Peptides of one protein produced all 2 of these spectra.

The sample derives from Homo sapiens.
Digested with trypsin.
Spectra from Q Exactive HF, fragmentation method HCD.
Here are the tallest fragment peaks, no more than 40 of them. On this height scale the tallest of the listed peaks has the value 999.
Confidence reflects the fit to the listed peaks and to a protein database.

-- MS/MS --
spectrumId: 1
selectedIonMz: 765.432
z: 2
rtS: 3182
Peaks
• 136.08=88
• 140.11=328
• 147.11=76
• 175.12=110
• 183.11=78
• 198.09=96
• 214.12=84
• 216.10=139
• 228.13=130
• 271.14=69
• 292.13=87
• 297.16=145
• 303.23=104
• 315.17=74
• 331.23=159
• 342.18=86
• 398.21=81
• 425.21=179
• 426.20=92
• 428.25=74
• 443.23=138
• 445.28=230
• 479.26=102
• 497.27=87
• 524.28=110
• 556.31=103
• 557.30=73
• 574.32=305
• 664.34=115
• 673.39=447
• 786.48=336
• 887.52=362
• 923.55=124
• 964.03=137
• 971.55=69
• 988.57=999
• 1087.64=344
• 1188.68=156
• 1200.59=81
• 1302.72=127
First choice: AGVNTVTTLVENK(prop)K, probability 90%
Interpreted peaks: y1 (147.11) | int(NT-H2O) (198.09) | int(VN) (214.12) | int(NT) (216.10) | b3 (228.13) | int(GVN) (271.14) | int(VNT-H2O) (297.16) | int(VNT) (315.17) | y2 (331.23) | b4 (342.18) | b5-H2O (425.21) | b5-NH3 (426.20) | y3-NH3 (428.25) | b5 (443.23) | y3 (445.28) | b6-H2O (524.28) | y4-H2O (556.31) | y4-NH3 (557.30) | y4 (574.32) | y5 (673.39) | y6 (786.48) | y7 (887.52) | y8-NH3 (971.55) | y8 (988.57) | y9 (1087.64) | y10 (1188.68) | y11 (1302.72)

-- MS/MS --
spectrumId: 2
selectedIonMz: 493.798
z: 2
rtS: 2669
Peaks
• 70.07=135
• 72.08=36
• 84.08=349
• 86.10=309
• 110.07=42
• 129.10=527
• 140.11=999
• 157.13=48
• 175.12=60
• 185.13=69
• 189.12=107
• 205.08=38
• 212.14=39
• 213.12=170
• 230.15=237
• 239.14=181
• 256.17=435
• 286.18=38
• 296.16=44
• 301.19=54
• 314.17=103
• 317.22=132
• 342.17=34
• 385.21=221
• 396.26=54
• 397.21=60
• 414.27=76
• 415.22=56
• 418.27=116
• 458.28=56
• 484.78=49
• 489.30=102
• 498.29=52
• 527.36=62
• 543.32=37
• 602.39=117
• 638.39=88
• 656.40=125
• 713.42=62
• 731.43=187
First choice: AK(prop)ELATKLG, probability 90%
Interpreted peaks: imm(K-NH3) (84.08) | imm(L/I) (86.10) | y2 (189.12) | b2-NH3 (239.14) | b2 (256.17) | int(LAT) (286.18) | int(ELA-H2O) (296.16) | int(ATK) (301.19) | int(ELA) (314.17) | y3 (317.22) | b3 (385.21) | int(LATK) (414.27) | int(ELAT) (415.22) | y4 (418.27) | y8²⁺ (458.28) | y5 (489.30) | b4 (498.29) | y6 (602.39) | y7-H2O (713.42) | y7 (731.43)

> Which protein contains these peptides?
Large ribosomal subunit protein eL8 (RPL7A, P62424).

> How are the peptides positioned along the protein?
AGVNTVTTLVENKK (138-151), AKELATKLG (258-266).

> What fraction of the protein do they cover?
Residues covered: 23; residues in the protein: 266; coverage: 9%.